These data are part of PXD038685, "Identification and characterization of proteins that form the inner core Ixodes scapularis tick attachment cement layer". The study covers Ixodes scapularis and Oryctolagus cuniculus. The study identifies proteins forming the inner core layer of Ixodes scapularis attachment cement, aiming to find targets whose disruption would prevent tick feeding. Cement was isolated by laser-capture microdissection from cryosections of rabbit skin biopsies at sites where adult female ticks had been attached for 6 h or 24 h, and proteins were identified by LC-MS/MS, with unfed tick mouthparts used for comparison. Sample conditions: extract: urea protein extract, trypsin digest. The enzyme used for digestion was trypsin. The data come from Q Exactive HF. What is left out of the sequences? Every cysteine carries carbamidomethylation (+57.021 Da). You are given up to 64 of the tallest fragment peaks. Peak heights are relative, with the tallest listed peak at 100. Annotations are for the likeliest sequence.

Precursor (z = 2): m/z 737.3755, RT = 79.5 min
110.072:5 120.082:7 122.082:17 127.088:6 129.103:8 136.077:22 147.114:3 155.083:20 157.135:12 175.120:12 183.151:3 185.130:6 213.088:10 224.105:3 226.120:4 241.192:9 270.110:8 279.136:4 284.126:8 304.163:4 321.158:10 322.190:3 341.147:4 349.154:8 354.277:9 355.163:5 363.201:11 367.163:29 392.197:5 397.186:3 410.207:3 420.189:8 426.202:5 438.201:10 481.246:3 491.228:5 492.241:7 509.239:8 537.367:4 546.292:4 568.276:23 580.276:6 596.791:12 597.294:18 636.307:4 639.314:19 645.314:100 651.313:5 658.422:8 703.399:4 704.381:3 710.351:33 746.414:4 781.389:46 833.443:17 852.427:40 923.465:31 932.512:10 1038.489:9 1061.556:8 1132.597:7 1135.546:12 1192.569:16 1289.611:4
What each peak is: 175.120 [y1+ +R], 363.201 [y3+ +ST], 492.241 [y4+ +E], 639.314 [y5+ +F], 710.351 [y6+ +A], 781.389 [y7+ +A], 852.427 [y8+ +A], 923.465 [y9+ +A], 1038.489 [y10+ +D], 1135.546 [y11+ +P], 568.276 [y11++], 1192.569 [y12+ +G], 596.791 [y12++], 1289.611 [y13+ +P], 645.314 [y13++], 185.130 [b2+ +AL], 636.307 [y13-H2O++], 157.135 [a2+], 127.088 [int. PG-CO], 155.083 [int. PG], 213.088 [int. PD], 270.110 [int. GPD], 284.126 [int. PDA], 341.147 [int. GPDA], 355.163 [int. PDAA], 367.163 [int. PGPD], 426.202 [int. PDAAA], 438.201 [int. PGPDA], 509.239 [int. PGPDAA], 120.082 [Imm-F]
Sequences that fit:
1) ALPGPDAAAAFESTR	0.99
Share of listed intensity explained: 69%
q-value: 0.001
Species: Ixodes scapularis
Measured neutral mass: 1472.736 Da
Cleavage: one end was not made by the enzyme